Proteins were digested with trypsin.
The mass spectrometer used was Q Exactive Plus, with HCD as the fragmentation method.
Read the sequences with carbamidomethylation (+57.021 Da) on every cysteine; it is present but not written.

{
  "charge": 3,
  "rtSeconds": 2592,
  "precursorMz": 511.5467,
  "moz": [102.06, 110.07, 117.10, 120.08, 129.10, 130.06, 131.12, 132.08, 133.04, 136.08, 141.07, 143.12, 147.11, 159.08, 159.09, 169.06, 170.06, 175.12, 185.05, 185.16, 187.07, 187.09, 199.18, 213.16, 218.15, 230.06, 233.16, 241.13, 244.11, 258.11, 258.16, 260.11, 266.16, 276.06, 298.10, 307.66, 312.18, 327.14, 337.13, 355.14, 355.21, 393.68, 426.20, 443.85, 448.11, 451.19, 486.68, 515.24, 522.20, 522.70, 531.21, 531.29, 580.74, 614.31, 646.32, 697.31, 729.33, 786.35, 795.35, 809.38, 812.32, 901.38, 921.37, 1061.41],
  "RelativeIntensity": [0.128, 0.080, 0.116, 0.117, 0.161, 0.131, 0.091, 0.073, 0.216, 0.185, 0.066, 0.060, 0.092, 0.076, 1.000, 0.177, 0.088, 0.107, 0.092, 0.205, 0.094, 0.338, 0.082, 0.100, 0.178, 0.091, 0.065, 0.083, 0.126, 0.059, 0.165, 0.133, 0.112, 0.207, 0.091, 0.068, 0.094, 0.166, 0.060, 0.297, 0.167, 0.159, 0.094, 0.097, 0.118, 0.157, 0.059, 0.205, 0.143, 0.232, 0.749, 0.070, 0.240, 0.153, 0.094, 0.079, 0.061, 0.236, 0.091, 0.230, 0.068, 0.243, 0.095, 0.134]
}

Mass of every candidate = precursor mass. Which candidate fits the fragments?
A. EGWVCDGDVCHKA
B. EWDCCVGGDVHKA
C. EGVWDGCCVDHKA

EGWVCDGDVCHKA, choice A.

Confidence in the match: 0.99
Identified fragments:
159.09  imm(W)
531.21  y9^2
355.14  b3-H2O
901.38  y8
580.74  y10^2
786.35  y7
522.70  y9-NH3^2
133.04  imm(C(cam))
276.06  internal-CD
515.24  y4
218.15  y2
169.06  b2-H2O
355.21  y3
393.68  y7^2
451.19  y8^2
614.31  y5
522.20  y9-H2O^2
1061.41  y9
260.11  internal-VC
102.06  a1
244.11  internal-GW
448.11  internal-CDGD
266.16  internal-HK
187.07  b2
298.10  internal-CH
110.07  imm(H)
159.08  a2
307.66  y5^2
729.33  y6